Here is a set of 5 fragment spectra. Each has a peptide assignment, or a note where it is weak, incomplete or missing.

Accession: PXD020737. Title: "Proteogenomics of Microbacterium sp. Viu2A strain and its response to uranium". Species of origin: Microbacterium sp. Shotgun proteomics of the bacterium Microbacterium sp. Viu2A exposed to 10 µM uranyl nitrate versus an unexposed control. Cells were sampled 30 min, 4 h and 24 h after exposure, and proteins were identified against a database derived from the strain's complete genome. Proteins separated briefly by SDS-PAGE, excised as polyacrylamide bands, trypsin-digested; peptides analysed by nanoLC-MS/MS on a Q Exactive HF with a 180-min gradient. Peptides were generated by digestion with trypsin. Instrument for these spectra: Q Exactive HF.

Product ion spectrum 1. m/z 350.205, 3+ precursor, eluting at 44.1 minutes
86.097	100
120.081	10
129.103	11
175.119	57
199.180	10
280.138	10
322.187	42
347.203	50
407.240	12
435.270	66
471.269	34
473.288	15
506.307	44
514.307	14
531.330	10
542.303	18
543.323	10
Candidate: LRSNAALFR isolated at M+1
Certainty: 0.90
Lower-ranked matches: none
Mods: none; Elemental formula: C46H78N16O12; Explained intensity: 75%
Explained peaks: 86.097 immonium L/I; 120.081 immonium F; 175.119 y_1; 322.187 y_2; 435.270 y_3; 471.269 b_4; 506.307 y_4; 514.307 a_5; 542.303 b_5

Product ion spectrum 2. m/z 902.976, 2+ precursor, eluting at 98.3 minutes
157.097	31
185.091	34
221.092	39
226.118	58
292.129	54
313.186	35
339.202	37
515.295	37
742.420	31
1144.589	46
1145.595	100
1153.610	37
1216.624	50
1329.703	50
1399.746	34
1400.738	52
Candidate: no confident match

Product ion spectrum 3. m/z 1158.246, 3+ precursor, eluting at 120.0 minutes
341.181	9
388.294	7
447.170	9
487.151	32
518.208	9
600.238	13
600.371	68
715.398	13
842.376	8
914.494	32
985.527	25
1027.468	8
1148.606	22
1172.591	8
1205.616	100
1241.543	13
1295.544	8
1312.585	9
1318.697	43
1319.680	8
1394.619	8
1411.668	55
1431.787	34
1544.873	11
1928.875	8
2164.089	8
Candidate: C[Pyro-carbamidomethyl]VEDLKNGQVDAVTTDEAILIGYAAQDPDKLK
Certainty: 0.70
Lower-ranked matches: another sequence or form (0.30)
Explained peaks: 341.181 int(PDK); 388.294 y_3; 447.170 int(TTDE); 487.151 b_4; 600.238 b_5; 600.371 y_5; 715.398 y_6; 842.376 b_7; 914.494 y_8; 985.527 y_9; 1027.468 b_9; 1148.606 y_10; 1205.616 y_11; 1241.543 b_11; 1295.544 b_12-NH3; 1312.585 b_12; 1318.697 y_12; 1394.619 b_13-NH3; 1411.668 b_13; 1431.787 y_13; 1544.873 y_14; 1928.875 b_18

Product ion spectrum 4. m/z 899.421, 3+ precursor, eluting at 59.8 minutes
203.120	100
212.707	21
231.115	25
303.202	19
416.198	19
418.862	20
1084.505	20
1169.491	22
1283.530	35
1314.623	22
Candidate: MVGQLQKGEEVDVNDTEQYDN[Deamidated]GVK
Certainty: 0.85
Lower-ranked matches: another sequence or form (0.15)
Mods: deamidation on N21; Elemental formula: C112H178N30O45S; Explained intensity: 80%
Explained peaks: 203.120 a_2; 231.115 b_2; 303.202 y_3; 416.198 b_4; 1169.491 y_10; 1283.530 y_11; 1314.623 b_12

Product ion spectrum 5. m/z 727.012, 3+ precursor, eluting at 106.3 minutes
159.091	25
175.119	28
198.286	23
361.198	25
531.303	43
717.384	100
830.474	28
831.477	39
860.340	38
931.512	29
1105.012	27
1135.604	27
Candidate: SEERDENPSGFTLWAVWR
Certainty: 0.90
Lower-ranked matches: none
Mods: none; Elemental formula: C97H139N27O31; Explained intensity: 79%
Explained peaks: 159.091 immonium W; 175.119 y_1; 361.198 y_2; 531.303 y_4; 717.384 y_5; 830.474 y_6; 860.340 b_7; 931.512 y_7; 1135.604 y_9